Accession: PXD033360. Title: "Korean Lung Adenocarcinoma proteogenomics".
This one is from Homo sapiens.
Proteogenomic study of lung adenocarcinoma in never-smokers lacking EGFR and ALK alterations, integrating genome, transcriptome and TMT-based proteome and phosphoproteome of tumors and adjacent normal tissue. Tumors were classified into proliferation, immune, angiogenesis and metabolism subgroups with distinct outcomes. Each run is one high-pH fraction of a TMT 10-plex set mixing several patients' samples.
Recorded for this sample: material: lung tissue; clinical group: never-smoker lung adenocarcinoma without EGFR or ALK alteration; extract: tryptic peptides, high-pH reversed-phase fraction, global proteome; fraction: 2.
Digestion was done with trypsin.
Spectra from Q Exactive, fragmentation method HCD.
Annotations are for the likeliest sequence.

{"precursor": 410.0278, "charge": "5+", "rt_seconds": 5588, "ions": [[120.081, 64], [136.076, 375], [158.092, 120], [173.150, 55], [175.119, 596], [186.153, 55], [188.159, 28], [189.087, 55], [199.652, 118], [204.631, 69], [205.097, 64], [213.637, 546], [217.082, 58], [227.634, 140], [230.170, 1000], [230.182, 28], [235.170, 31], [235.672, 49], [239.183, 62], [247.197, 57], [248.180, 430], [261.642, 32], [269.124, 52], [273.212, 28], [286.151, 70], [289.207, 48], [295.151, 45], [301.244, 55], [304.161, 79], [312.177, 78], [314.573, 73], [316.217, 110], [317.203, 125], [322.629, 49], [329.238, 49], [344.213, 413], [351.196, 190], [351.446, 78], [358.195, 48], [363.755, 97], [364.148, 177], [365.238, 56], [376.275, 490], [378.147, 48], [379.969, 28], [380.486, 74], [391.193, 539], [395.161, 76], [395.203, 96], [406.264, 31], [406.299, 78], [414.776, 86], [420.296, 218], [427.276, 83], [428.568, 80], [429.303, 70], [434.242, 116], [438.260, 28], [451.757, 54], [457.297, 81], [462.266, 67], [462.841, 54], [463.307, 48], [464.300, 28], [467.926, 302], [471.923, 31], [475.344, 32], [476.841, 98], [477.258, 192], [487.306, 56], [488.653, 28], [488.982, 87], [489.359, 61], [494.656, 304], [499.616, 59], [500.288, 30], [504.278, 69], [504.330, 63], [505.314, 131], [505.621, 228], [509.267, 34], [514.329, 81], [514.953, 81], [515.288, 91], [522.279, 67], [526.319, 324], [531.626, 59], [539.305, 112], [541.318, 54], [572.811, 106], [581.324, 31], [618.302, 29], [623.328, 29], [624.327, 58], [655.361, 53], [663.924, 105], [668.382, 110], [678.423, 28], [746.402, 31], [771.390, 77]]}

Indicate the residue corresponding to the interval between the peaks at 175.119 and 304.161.
The observed gap, 129.042, agrees with the residue mass of glutamate (E), 129.043.

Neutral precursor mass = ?
2045.103 Da. Working: subtract the proton mass 1.00728 from the m/z, then multiply by 5.

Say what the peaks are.
175.119,y1 +R
304.161,y2 +E
391.193,y3 +S
504.278,y4 +I
746.402,y6 +EL
451.757,y7++ +R
509.267,y8++ +D
618.302,y9++ +W(+31.99)
531.626,y10+++ +K(+229.16)
317.203,b1 +(+229.16)-S
227.634,b2++ +H
406.264,b3++ +K(+229.16)
572.811,b5++ +W(+31.99)D
434.242,b6+++ +R
477.258,b7+++ +E
514.953,b8+++ +L
158.092,y1-NH3
286.151,y2-H2O
289.207,a1
230.170,tag ion
515.288,b8+++ M+1

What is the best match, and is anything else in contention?
(+229.16)-SHK(+229.16)W(+31.99)DRELISER
Confidence in the match: probable

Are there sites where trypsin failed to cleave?
2 found, after K3 and R6.

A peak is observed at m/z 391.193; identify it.
At m/z 391.193 the ion is y3, which denotes the last 3 residues (SER), charge 1+.

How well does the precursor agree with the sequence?
We calculate m/z 410.0285, so the error is -1.6 ppm.